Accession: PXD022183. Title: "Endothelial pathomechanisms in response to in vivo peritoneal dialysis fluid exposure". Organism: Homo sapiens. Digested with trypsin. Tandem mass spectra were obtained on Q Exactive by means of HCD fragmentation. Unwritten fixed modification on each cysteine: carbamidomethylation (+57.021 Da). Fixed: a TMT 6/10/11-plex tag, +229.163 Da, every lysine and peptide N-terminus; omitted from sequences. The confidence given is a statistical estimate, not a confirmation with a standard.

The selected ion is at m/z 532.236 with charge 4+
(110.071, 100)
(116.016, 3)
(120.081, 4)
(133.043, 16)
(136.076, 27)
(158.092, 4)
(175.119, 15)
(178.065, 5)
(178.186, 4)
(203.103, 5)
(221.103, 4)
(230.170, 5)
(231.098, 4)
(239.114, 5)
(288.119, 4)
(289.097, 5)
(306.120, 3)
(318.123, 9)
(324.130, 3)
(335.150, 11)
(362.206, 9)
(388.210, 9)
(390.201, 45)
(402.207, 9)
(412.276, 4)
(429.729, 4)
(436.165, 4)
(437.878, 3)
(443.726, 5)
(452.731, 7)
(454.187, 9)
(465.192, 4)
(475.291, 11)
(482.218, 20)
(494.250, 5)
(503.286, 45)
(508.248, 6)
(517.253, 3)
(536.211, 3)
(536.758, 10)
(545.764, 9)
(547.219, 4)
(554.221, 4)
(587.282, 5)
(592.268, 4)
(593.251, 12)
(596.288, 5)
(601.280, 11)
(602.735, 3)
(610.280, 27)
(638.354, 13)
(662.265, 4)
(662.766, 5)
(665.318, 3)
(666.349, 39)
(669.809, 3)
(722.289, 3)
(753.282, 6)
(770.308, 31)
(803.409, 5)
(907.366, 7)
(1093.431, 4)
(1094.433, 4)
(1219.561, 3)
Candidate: CLYHTEGEHCQFCR (prob. 99%)
Formula: C86[13C]4H133N26[15N]O27S3
Calculated monoisotopic mass: 2124.9131 Da
Explained intensity: 91%
Backbone bonds with an ion: 13 of 13
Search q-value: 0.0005
Protein: Laminin subunit beta-1 (LAMB1, P07942)
Protein positions: 1000-1013
Taxon: Homo sapiens
Neutral mass: 2124.915 Da
Order not fixed by the main ion series: none
Fragment annotation: imm H at 110.071; imm F at 120.081; imm C(cam) at 133.043; imm Y at 136.076; y1-NH3 at 158.092; y1 at 175.119; int TE-CO at 203.103; int HT-H2O at 221.103; tag ion at 230.170; int TE at 231.098; int HT at 239.114; int TEG at 288.119; int CQ at 289.097; int GEH-H2O at 306.120; y2-NH3 at 318.123; int GEH at 324.130; y2 at 335.150; a1 at 362.206; b1 at 390.201; b4++ at 402.207; int CQF at 436.165; b5-H2O++ at 443.726; b5++ at 452.731; y6++ at 454.187; y3-NH3 at 465.192; a2 at 475.291; y3 at 482.218; b2 at 503.286; b6-H2O++ at 508.248; b6++ at 517.253; b7-H2O++ at 536.758; b7++ at 545.764; y8++ at 547.219; y4-H2O at 592.268; y4-NH3 at 593.251; b8-H2O++ at 601.280; y9-H2O++ at 602.735; y4 at 610.280; a3 at 638.354; y10++ at 662.265; y10++ isotope at 662.766; b3 at 666.349; b9-H2O++ at 669.809; y5-NH3 at 753.282; y5 at 770.308; b4 at 803.409; y6 at 907.366; y8 at 1093.431; y8 isotope at 1094.433; b8 at 1219.561